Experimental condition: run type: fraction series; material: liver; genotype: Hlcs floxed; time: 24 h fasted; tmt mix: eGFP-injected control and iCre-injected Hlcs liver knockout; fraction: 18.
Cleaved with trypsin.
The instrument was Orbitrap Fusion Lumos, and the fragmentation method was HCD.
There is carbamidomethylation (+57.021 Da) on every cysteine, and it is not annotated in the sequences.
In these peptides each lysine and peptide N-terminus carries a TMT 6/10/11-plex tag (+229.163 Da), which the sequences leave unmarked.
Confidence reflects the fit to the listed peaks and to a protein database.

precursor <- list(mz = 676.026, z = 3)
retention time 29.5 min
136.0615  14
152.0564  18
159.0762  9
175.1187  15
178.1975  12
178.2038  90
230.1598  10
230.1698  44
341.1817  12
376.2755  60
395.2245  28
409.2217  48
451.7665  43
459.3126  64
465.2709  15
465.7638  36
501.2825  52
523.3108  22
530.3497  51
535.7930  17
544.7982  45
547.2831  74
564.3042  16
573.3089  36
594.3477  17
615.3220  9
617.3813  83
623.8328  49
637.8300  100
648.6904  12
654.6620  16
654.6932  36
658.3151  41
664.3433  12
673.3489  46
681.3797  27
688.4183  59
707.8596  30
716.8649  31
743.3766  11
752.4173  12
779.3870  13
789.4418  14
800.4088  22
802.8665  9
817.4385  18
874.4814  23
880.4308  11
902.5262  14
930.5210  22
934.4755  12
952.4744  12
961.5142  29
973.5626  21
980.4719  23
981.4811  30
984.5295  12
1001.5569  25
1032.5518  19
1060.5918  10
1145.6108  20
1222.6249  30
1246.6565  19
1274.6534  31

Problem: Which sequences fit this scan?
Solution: RTENSLASGEASAM(ox)K
Confidence: 99%

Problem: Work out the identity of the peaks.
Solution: 159.08 internal AS, 230.17 intact tag, 376.28 y1, 409.22 b5++, 459.31 y2-CH4SO, 465.76 b6++, 501.28 b7++, 523.31 y2, 530.35 y3-CH4SO, 535.79 b8-H2O++, 544.80 b8++, 564.30 b9-H2O++, 573.31 b9++, 594.35 y3, 617.38 y4-CH4SO, 637.83 b10++, 654.69 prec-CH4SO+++, 673.35 b11++, 681.38 y4, 688.42 y5-CH4SO, 707.86 b12-H2O++, 716.86 b12++, 743.38 b13-H2O++, 752.42 y5, 789.44 a5, 800.41 b5-NH3, 817.44 b5, 874.48 y7-CH4SO, 902.53 a6, 930.52 b6, 961.51 y8-CH4SO, 973.56 a7, 984.53 b7-NH3, 1001.56 b7, 1032.55 y9-CH4SO, 1145.61 b9, 1246.66 a10, 1274.65 b10

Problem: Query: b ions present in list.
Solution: b5, b6, b7, b8, b9, b10, b11 and b12.

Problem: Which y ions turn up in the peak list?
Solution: y1, y2, y3, y4 and y5.

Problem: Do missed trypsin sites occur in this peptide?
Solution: Number missed: 1, directly after R1.

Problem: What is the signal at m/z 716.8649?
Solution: The peak at m/z 716.8649 is b12++: the first 12 residues (RTENSLASGEAS), charge 2+.